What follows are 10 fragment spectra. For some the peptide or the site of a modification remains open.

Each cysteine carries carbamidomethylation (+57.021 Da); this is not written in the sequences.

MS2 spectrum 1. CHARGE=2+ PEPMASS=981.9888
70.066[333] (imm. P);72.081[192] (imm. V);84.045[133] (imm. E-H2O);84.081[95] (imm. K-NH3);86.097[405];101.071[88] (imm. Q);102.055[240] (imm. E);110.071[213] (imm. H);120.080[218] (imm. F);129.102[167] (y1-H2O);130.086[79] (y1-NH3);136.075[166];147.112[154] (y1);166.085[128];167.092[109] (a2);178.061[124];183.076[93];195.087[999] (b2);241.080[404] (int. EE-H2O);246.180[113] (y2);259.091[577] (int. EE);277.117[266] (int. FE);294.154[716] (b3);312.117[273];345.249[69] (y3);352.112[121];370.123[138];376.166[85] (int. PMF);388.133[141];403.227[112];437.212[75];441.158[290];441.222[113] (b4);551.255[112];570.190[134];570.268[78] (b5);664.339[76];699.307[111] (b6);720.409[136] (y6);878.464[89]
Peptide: GHVFEESQVAGTPMFVVK at M+1
Confidence: 0.70
Runners-up: GHVFEESQ(+0.98)VAGTPMFVVK (0.20)
The 1 Da shift has two readings: isotope or deamidation.

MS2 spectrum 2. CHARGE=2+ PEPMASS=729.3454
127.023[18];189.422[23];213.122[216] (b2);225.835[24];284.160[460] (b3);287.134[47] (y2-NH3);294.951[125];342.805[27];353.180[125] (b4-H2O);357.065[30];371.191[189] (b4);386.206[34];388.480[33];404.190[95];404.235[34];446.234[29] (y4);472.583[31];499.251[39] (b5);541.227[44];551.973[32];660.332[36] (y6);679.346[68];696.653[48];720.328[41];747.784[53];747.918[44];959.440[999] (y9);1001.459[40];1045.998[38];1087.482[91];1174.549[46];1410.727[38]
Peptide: (+42.01)-AVASQPDSVDAAER
Confidence: 0.90
Runners-up: none in contention
Formula: C59H96N18O25 | Precursor mass error: -2.2 ppm

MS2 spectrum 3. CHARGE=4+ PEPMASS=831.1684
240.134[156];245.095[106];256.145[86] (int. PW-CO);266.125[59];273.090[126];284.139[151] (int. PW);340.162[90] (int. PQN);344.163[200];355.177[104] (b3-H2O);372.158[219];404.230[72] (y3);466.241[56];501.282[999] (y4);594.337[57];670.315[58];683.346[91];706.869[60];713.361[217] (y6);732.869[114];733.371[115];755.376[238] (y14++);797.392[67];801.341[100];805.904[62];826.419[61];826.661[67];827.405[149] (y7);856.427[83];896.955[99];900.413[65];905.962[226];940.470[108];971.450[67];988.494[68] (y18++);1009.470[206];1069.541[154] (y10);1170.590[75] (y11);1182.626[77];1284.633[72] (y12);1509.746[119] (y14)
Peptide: CLVEKGDVAFVKHQ(+0.98)TVPQNTGGKNPDPWAK
Confidence: 0.70
Runners-up: CLVEKGDVAFVKHQTVPQNTGGKNPDPWAK at M+1 (0.20)

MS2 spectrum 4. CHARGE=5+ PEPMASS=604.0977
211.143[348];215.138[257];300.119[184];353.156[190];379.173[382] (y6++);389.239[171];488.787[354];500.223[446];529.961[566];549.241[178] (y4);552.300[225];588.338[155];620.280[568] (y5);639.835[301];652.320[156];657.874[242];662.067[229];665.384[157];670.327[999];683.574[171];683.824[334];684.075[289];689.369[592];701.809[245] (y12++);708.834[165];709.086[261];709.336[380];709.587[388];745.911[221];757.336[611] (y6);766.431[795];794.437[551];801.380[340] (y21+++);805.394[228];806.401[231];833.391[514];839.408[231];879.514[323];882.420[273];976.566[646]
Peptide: ALTSELANARDESKKTANDMIHAENMR
Confidence: 0.60
Runners-up: none in contention

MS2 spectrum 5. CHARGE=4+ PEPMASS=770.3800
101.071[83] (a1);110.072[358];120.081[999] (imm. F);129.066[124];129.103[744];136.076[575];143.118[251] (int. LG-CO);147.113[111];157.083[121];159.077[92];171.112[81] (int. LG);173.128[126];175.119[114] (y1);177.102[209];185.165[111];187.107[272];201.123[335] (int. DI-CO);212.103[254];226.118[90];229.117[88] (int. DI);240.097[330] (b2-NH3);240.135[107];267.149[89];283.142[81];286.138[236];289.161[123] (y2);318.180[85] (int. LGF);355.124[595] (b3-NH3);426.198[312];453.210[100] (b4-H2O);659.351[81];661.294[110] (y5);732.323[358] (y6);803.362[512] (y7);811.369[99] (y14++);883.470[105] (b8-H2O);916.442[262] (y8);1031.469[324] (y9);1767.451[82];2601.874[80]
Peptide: QQDVLGFLEAN(+0.98)KIGFEEKDIAANEENR
Confidence: 0.80
Runners-up: Q(+0.98)QDVLGFLEANKIGFEEKDIAANEENR (0.05); QQDVLGFLEANKIGFEEKDIAANEENR at M+1 (0.05)

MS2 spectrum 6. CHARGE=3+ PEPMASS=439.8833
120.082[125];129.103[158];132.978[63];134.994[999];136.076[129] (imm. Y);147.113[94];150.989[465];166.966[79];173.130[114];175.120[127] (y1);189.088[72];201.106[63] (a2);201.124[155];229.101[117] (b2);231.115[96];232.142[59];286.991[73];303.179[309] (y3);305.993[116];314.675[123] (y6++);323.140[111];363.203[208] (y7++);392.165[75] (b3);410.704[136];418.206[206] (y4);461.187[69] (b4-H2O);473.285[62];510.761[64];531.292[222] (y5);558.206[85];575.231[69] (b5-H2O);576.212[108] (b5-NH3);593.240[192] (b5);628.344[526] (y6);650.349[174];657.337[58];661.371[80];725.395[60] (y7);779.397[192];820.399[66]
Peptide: PMYSNPPLN(+0.98)GAR
Confidence: 0.99
Runners-up: none in contention
Formula: C57H88N16O18S | Precursor mass error: +7.4 ppm

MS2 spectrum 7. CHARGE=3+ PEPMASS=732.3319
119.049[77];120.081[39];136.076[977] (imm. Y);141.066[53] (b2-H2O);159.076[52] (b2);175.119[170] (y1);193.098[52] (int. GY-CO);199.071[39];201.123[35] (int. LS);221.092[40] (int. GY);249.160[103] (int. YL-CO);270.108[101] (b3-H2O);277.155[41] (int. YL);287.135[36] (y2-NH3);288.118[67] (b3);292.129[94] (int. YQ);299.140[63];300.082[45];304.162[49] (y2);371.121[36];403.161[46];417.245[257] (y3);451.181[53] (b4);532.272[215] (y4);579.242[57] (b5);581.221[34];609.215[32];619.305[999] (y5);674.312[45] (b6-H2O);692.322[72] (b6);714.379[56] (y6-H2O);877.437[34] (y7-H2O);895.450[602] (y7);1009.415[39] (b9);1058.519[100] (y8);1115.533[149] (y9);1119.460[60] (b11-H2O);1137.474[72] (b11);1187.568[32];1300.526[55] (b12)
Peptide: ASEYQLN(+0.98)DSAGYYLSDLER
Confidence: 0.99
Runners-up: none in contention
Formula: C95H139N23O37 | Precursor mass error: +1.7 ppm

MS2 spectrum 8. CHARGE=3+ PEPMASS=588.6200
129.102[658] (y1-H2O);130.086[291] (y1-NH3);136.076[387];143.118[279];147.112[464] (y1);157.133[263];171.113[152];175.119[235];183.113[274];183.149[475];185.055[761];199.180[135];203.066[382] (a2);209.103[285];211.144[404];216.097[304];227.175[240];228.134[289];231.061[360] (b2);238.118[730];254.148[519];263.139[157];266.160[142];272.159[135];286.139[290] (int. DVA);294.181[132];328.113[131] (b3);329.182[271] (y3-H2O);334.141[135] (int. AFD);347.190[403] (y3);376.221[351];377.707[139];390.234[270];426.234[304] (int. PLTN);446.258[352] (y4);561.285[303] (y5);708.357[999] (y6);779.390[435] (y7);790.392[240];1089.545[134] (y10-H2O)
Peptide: DDPLTNLNTAFDVAEK at M+1
Confidence: 0.70
Runners-up: DDPLTN(+0.98)LNTAFDVAEK (0.15); DDPLTNLN(+0.98)TAFDVAEK (0.05)

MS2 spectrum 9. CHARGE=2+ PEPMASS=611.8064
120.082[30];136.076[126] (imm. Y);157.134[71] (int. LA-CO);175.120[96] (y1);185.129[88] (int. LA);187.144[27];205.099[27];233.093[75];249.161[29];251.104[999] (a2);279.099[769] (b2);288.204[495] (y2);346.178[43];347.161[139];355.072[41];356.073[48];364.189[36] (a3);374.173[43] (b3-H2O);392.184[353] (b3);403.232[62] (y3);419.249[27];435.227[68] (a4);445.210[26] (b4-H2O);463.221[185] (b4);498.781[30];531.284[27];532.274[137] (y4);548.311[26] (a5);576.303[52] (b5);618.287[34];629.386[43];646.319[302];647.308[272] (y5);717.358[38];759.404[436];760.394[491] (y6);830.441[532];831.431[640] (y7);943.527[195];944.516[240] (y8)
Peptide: DYLALN(+0.98)EDLR
Confidence: 0.45
Runners-up: DYIALN(+0.98)EDLR (0.45); DYLALNEDLR at M+1 (0.05)

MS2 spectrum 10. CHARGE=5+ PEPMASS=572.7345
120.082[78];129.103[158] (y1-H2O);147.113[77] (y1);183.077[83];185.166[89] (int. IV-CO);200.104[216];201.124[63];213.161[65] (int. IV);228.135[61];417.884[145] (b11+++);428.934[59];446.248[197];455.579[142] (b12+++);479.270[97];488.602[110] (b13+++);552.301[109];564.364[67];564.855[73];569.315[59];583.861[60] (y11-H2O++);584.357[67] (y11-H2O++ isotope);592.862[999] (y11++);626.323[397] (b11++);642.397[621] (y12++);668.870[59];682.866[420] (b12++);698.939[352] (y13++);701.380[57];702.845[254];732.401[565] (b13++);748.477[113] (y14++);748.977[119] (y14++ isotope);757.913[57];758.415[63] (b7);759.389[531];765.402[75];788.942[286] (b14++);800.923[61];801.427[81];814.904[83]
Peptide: DAKLDKSQIHDIVLVGGSTRIPKIQK
Confidence: 0.90
Runners-up: none in contention
Formula: C126H219N37O38 | Precursor mass error: +0.7 ppm

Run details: Source species: Homo sapiens. Cleavage enzyme: trypsin. Ions fragmented via HCD.